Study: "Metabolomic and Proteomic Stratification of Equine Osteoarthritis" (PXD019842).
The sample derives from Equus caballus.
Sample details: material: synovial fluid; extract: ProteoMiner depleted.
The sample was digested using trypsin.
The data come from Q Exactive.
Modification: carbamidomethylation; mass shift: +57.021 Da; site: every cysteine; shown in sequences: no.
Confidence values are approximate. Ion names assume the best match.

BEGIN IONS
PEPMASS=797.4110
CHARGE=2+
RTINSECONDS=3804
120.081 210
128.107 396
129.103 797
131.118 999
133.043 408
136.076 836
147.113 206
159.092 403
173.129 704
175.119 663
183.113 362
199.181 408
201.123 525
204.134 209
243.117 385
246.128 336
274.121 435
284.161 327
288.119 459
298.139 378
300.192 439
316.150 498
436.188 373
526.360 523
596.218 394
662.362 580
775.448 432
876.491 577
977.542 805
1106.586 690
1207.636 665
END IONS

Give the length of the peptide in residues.
Residue count: 14.

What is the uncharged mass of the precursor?
The expression (m/z − 1.00728) × 2 evaluates to 1592.807 Da.

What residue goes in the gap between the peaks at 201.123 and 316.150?
The interval measures 115.027 and matches aspartate (D), residue mass 115.027.

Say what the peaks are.
175.119 y1 +R, 662.362 y5, 775.448 y6 +I, 876.491 y7 +T, 977.542 y8 +T, 1106.586 y9 +E, 1207.636 y10 +T, 201.123 b2 +VT, 316.150 b3 +D, 183.113 b2-H2O, 298.139 b3-H2O, 173.129 a2, 274.121 internal SW, 288.119 internal TDA, 159.092 imm(W)

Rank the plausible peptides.
VTDATETTITISWR (confidence 99%)

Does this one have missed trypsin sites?
Zero missed sites.

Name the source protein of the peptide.
Fibronectin (FN1, Q28377), residues 1913 to 1926.

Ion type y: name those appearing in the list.
y1, y5, y6, y7, y8, y9 and y10.